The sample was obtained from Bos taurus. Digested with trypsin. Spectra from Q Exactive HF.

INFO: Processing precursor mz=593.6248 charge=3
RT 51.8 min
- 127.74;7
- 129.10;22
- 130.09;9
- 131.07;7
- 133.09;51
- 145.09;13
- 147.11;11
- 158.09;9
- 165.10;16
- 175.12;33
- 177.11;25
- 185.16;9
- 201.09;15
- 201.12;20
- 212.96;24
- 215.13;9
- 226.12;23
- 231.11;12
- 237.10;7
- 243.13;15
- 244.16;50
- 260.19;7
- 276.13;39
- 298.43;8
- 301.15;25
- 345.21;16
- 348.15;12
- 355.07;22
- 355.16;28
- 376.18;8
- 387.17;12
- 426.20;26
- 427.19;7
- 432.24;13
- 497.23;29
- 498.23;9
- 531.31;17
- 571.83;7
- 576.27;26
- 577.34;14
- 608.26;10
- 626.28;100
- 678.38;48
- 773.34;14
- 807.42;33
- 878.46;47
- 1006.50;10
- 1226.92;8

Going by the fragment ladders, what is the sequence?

The neutral mass calculated from the precursor m/z 593.6248 and charge 3+ is 1777.853 Da.

Starting from water plus a proton (19.018), the y series reads from the C-terminus:
y1 147.11: +128.09 = K
y2 244.16: +97.05 = P
y3 345.21: +101.05 = T
y4 432.24: +87.03 = S
y5 531.31: +99.07 = V
y6 678.38: +147.07 = F
y7 807.42: +129.04 = E
y8 878.46: +71.04 = A
Interval from the last y ion to the full peptide (MH+): 900.40 = a stretch of undetermined residues

b ions in order from the N-terminus, measured from a proton (1.007):
b2 226.12: +225.11 = perhaps P + Q (order unknown)
b3 355.16: +129.04 = E
b4 426.20: +71.04 = A
b5 497.23: +71.03 = A
b6 626.28: +129.05 = E
b7 773.34: +147.06 = F

b 773.34 plus y 878.46 differs from the neutral mass plus two protons by 128.07 = Q

Partial sequence: [225.11]EAAEFQAEFVSTPK.

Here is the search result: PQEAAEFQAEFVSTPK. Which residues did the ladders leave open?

225.11: PQ, 225.111 by calculation
Whole peptide: calculated 1777.852 Da, measured 1777.853.

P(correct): 99%
Fragment ions: 129.10 [y1-H2O], 130.09 [y1-NH3], 147.11 [y1], 201.09 [int EA], 226.12 [b2], 244.16 [y2], 276.13 [int FQ], 345.21 [y3], 348.15 [int AEF], 355.16 [b3], 376.18 [int EFV], 426.20 [b4], 432.24 [y4], 497.23 [b5], 531.31 [y5], 608.26 [b6-H2O], 626.28 [b6], 678.38 [y6], 773.34 [b7], 807.42 [y7], 878.46 [y8]